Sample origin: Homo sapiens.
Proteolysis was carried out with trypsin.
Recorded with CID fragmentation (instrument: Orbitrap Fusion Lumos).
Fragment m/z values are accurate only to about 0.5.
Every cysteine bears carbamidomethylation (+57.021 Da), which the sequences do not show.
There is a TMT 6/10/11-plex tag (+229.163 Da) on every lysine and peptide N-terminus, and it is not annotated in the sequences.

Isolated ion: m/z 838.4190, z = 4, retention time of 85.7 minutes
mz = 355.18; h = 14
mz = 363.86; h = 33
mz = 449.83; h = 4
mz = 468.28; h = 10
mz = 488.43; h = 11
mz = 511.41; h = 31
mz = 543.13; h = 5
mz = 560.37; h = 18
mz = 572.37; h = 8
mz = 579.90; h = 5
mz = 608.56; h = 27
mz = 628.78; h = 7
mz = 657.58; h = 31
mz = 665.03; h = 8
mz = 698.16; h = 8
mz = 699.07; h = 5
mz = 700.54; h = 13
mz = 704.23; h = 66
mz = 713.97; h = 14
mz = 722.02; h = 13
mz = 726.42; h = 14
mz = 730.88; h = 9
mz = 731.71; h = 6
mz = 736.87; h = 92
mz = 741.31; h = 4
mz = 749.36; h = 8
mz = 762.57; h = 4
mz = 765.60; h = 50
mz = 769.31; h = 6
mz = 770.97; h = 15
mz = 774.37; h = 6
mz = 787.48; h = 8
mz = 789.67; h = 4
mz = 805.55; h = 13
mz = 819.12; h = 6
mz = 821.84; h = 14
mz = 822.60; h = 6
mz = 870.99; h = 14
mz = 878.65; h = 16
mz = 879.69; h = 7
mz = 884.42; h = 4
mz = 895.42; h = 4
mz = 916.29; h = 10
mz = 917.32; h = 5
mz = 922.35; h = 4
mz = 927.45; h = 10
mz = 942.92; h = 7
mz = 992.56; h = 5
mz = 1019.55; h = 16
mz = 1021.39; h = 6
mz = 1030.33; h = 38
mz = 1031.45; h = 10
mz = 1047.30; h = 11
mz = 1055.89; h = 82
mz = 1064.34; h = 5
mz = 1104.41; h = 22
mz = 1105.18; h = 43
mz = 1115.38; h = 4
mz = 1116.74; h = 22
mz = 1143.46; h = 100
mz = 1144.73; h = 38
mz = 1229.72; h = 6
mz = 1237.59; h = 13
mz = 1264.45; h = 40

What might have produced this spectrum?
EEPDSENIPQELLSNLGHPES[Phospho]PPRK
Confidence: 99%
Other contenders: -

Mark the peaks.
1143.46 -> b8 | 736.87 -> y17(3+) | 1055.89 -> y16(2+) | 704.23 -> y17-H3PO4(3+) or y16(3+) | 765.60 -> y12-H3PO4(2+) | 1264.45 -> b21-H3PO4(2+) | 1030.33 -> b7 | 363.86 -> y4(2+) | 511.41 -> y7-H3PO4(2+) | 657.58 -> y9(2+) | 608.56 -> y9-H3PO4(2+) | 1116.74 -> b18(2+) | 1104.41 -> y17(2+) | 560.37 -> y7(2+) | 1019.55 -> b16(2+) | 878.65 -> y14-H3PO4(2+) or y21-H2O(3+) | 770.97 -> y11(2+) | 713.97 -> y10(2+) | 870.99 -> y13(2+) | 821.84 -> y13-H3PO4(2+) | 726.42 -> y4 | 805.55 -> y12-H2O(2+) or b12(2+) | 722.02 -> y11-H3PO4(2+) | 488.43 -> b2 | 916.29 -> b6 | 927.45 -> y14(2+) | 1031.45 -> b7 M+1 | 665.03 -> y10-H3PO4(2+) | 572.37 -> b8(2+) | 787.48 -> b5 | 942.92 -> y15-H3PO4(2+) | 628.78 -> y8(2+) | 1229.72 -> b20(2+) | 1021.39 -> y7-H3PO4 | 769.31 -> b5-H2O | 917.32 -> b6 M+1 | 579.90 -> y8-H3PO4(2+)

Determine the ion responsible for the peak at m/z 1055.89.
Peak at m/z 1055.89, assigned y16(2+): the last 16 residues (QELLSNLGHPESPPRK), charge 2+.

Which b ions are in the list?
b2, b5, b6, b7, b8, b16, b18 and b20.

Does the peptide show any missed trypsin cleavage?
The enzyme failed to cut after R24, giving a count of 1.